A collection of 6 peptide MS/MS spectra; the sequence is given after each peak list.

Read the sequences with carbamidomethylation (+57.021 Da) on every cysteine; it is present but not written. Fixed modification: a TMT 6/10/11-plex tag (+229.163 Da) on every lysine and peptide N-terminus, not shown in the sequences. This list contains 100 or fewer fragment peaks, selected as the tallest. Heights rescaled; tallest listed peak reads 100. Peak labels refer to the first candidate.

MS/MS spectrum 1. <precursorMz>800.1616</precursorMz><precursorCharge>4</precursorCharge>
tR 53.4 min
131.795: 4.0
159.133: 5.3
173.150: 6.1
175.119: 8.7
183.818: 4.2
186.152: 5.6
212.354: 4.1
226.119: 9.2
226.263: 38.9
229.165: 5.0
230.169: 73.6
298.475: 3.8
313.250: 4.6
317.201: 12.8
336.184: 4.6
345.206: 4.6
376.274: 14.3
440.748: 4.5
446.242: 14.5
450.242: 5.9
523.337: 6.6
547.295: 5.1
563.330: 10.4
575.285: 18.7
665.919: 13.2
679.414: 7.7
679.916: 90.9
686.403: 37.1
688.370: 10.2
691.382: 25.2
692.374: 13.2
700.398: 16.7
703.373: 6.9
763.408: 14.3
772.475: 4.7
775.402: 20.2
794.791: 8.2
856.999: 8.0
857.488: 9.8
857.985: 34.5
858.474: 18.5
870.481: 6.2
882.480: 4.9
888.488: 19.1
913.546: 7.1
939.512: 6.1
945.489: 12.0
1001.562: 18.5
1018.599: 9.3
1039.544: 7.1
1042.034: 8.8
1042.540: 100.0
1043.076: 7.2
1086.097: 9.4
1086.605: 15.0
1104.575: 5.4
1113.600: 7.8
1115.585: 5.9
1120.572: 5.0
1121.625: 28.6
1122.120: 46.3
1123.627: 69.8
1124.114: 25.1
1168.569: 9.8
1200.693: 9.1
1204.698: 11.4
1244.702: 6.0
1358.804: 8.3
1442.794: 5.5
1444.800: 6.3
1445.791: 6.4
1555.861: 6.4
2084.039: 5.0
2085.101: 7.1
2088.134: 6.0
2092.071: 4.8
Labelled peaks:
  175.12 y1
  450.24 y3
  563.33 y4
  692.37 y5
  763.41 y6
  1120.57 y9
  1042.03 y18²⁺
  317.20 b1
  691.38 b5
  1115.59 b9
  1039.54 b18²⁺
  1168.57 b20²⁺
  230.17 whole tag
Top candidate: SLSSSPQAQPPRPAELSDEEVAELFQR
Estimated confidence: highly likely
Chemical formula: C135[13C]4H222N37[15N]O48
Mass error: -0.9 ppm
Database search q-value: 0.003
Measured neutral mass: 3196.617 Da

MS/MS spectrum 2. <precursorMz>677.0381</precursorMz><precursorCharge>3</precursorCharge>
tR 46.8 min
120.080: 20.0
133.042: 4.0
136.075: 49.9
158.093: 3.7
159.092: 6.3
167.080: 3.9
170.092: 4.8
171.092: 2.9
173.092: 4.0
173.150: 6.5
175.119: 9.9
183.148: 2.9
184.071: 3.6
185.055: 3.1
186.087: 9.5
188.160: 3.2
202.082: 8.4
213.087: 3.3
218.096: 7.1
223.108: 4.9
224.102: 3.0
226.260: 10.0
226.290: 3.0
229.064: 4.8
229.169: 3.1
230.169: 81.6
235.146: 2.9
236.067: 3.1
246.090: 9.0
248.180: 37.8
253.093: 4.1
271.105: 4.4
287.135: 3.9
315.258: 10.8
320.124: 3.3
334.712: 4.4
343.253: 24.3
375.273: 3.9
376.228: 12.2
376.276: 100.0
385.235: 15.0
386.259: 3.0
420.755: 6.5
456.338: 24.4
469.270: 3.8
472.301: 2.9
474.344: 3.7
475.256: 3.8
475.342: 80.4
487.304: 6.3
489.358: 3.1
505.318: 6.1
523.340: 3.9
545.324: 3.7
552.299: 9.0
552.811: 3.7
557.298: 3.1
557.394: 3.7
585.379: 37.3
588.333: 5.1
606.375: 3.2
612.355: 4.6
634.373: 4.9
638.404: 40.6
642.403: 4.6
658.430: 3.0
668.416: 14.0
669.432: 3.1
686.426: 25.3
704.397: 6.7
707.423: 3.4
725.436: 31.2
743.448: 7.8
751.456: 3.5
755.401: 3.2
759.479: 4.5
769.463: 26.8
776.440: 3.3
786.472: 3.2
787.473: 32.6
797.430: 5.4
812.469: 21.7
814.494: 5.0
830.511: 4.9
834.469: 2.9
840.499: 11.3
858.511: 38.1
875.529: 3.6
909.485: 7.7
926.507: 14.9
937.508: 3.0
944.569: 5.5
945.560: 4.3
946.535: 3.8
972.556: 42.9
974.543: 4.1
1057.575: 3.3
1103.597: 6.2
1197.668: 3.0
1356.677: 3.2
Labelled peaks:
  376.28 y1
  475.34 y2
  638.40 y3
  725.44 y4
  812.47 y5
  926.51 y6
  343.25 b1
  456.34 b2
  585.38 b3
  686.43 b4
  787.47 b5
  858.51 b6
  972.56 b7
  1103.60 b8
  707.42 y4-H2O
  909.49 y6-NH3
  668.42 b4-H2O
  769.46 b5-H2O
  840.50 b6-H2O
  315.26 a1
  658.43 a4
  759.48 a5
  830.51 a6
  158.09 internal AN-CO
  173.09 internal TA
  184.07 internal NS-H2O
  186.09 internal AN
  202.08 internal NS
  218.10 internal NM-CO
  246.09 internal NM
  287.14 internal TAN
  136.08 Imm-Y
  230.17 whole tag
Top candidate: LIETTANMNSSYVK
Estimated confidence: almost certain
Chemical formula: C83[13C]8H151N19[15N]2O28S
Mass error: -2.1 ppm
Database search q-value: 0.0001
Measured neutral mass: 2028.092 Da

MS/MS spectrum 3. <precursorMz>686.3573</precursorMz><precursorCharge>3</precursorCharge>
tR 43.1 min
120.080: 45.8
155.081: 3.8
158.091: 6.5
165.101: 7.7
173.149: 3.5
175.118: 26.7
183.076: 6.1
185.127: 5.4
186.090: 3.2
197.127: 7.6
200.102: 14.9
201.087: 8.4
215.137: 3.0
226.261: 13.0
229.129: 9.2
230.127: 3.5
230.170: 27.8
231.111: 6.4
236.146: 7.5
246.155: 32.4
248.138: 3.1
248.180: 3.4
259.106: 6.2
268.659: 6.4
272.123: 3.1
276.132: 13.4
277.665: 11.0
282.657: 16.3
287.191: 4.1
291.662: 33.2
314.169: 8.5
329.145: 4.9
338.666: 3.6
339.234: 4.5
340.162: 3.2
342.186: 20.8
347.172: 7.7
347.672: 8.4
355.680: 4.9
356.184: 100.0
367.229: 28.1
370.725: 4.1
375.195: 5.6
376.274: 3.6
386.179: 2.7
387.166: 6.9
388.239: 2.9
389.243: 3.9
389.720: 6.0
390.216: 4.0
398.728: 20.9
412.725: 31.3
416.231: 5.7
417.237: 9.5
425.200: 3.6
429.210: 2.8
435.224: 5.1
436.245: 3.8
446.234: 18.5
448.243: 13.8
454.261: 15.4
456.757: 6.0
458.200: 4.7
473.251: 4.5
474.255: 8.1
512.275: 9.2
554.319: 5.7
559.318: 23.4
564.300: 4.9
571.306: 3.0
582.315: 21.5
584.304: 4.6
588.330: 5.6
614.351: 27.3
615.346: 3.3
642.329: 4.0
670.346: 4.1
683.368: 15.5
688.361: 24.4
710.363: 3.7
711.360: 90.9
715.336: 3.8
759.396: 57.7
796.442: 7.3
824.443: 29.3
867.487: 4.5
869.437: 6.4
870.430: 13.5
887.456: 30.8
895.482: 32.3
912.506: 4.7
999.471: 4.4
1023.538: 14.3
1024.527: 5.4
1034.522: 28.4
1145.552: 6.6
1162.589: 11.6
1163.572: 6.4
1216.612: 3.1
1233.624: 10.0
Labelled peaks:
  175.12 y1
  246.16 y2
  375.20 y3
  446.23 y4
  559.32 y5
  688.36 y6
  759.40 y7
  887.46 y8
  1034.52 y9
  1162.59 y10
  1233.62 y11
  367.23 b1
  454.26 b2
  582.32 b3
  291.66 b3²⁺
  711.36 b4
  356.18 b4²⁺
  824.44 b5
  412.73 b5²⁺
  895.48 b6
  448.24 b6²⁺
  1023.54 b7
  512.28 b7²⁺
  158.09 y1-NH3
  229.13 y2-NH3
  429.21 y4-NH3
  670.35 y6-H2O
  869.44 y8-H2O
  870.43 y8-NH3
  435.22 y8-H2O²⁺
  1145.55 y10-NH3
  436.25 b2-H2O
  282.66 b3-H2O²⁺
  347.67 b4-NH3²⁺
  339.23 a1
  554.32 a3
  683.37 a4
  867.49 a6
  183.08 internal AE-H2O
  185.13 internal IA
  200.10 internal AQ
  201.09 internal AE
  248.14 internal QF-CO
  272.12 internal AEA
  276.13 internal QF
  314.17 internal EIA
  329.15 internal QAE
  347.17 internal AQF
  120.08 Imm-F
  230.17 whole tag
Top candidate: HSQEIAQFQAELAEAR
Estimated confidence: almost certain
Chemical formula: C86[13C]4H142N25[15N]O29
Mass error: -1.9 ppm
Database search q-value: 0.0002
Measured neutral mass: 2056.050 Da

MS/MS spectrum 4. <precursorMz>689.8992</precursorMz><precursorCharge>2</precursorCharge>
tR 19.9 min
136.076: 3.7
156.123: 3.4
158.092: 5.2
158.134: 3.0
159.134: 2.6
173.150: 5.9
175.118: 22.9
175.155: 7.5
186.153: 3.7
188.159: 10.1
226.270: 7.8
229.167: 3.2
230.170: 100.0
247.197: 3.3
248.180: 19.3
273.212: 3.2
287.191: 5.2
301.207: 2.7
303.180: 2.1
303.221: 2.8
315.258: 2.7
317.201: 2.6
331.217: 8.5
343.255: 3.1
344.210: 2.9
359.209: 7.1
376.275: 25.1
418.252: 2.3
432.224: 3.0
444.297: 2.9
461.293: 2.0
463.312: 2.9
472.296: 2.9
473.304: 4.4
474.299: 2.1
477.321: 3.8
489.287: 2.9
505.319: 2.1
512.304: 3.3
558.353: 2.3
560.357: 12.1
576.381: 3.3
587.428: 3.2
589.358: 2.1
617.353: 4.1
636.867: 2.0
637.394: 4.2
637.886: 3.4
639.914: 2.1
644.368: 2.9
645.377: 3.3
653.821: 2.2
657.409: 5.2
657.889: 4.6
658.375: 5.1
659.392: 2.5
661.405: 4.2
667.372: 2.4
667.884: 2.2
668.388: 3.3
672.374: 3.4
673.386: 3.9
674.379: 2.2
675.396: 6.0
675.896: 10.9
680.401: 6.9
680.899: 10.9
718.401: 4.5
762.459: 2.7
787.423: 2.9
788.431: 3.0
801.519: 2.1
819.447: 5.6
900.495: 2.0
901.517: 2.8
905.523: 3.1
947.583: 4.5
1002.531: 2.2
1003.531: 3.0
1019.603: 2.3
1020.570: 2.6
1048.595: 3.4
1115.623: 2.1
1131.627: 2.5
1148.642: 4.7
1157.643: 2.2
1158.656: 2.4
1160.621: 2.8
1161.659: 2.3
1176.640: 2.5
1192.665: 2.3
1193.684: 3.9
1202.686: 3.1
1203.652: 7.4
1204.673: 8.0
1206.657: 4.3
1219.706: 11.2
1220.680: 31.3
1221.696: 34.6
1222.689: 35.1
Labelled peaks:
  376.28 y1
  463.31 y2
  560.36 y3
  661.41 y4
  762.46 y5
  1048.60 y8
  331.22 b1
  418.25 b2
  489.29 b3
  617.35 b4
  718.40 b5
  819.45 b6
  1003.53 b8
  303.22 a1
  461.29 a3
  589.36 a4
  680.90 precursor-H2O²⁺
  230.17 whole tag
Top candidate: TSAQTTPSK
Estimated confidence: almost certain
Chemical formula: C53[13C]8H105N13[15N]2O20
Mass error: -2.2 ppm
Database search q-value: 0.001
Measured neutral mass: 1377.784 Da

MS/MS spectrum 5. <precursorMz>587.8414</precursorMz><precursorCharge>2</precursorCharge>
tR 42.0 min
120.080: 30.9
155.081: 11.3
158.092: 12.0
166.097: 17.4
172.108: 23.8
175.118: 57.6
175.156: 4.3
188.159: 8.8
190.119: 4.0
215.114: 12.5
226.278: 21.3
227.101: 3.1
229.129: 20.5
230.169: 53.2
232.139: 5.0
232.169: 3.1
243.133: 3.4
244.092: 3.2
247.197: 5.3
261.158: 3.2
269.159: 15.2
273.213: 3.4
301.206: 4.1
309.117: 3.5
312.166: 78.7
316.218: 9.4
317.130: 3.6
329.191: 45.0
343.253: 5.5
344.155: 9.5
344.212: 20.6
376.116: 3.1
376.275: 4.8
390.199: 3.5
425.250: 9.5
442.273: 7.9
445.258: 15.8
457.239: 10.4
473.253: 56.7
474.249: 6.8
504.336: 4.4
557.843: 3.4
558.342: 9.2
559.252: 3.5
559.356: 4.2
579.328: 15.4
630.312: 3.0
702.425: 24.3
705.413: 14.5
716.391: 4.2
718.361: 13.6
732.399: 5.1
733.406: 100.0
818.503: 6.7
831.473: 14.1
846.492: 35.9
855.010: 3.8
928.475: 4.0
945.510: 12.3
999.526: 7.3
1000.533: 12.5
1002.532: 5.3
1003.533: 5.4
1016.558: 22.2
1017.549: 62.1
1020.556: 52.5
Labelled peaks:
  175.12 y1
  232.14 y2
  329.19 y3
  442.27 y4
  702.43 y6
  831.47 y7
  344.21 b1
  473.25 b2
  733.41 b4
  846.49 b5
  158.09 y1-NH3
  215.11 y2-NH3
  312.17 y3-NH3
  425.25 y4-NH3
  316.22 a1
  445.26 a2
  558.34 a3
  705.41 a4
  579.33 precursor-NH3²⁺
  155.08 internal PG
  243.13 internal EL
  261.16 internal LF
  390.20 internal ELF
  120.08 Imm-F
  230.17 whole tag
Top candidate: NELFLPGR
Estimated confidence: almost certain
Chemical formula: C51[13C]4H88N13[15N]O14
Mass error: -2.3 ppm
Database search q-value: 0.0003
Measured neutral mass: 1173.668 Da

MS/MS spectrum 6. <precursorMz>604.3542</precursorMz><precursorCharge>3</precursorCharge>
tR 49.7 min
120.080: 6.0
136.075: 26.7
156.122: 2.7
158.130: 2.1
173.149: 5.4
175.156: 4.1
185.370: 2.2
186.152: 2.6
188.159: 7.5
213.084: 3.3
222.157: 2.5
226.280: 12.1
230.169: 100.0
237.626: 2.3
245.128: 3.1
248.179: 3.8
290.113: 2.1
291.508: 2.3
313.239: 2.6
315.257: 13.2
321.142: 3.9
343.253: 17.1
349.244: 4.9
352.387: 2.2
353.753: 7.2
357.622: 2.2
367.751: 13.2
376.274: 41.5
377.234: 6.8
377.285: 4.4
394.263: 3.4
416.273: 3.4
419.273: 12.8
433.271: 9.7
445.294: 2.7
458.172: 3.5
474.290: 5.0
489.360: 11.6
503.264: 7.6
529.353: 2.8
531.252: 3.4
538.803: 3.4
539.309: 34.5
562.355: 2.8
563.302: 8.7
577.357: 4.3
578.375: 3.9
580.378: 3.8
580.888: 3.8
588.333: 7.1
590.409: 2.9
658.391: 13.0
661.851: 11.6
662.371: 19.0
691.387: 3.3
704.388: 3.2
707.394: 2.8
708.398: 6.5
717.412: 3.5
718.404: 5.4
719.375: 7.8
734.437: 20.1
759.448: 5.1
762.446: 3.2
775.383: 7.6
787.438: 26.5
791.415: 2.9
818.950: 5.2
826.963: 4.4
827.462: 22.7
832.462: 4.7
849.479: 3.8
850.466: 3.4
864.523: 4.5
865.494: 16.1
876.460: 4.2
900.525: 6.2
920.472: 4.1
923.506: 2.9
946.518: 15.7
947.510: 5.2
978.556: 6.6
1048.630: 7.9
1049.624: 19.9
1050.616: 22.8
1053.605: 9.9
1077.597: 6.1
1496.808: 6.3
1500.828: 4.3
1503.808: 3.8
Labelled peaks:
  376.27 y1
  489.36 y2
  734.44 y4
  849.48 y5
  946.52 y6
  377.23 b1
  367.75 b2²⁺
  433.27 b3²⁺
  1077.60 b5
  539.31 b5²⁺
  661.85 b7²⁺
  718.40 b8²⁺
  717.41 y4-NH3
  349.24 a1
  1049.62 a5
  458.17 internal PDMN
  120.08 Imm-F
  230.17 whole tag
Top candidate: FKMPDMNIK
Estimated confidence: almost certain
Chemical formula: C74[13C]12H142N15[15N]3O19S2
Mass error: -2.5 ppm
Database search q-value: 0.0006
Measured neutral mass: 1810.041 Da

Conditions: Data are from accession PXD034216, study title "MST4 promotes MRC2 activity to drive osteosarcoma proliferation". Sampled organism(s): Homo sapiens. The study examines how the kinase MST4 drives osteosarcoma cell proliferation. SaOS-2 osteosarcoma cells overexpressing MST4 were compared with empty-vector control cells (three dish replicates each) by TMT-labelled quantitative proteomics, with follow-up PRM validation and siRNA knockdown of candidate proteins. Sample details: strain: SaOS-2; material: osteosarcoma cells; tmt mix: MST4 overexpression and empty vector control, three replicates each. Protein digestion was performed with trypsin. Fragmentation was carried out by HCD, with Orbitrap Fusion as the instrument.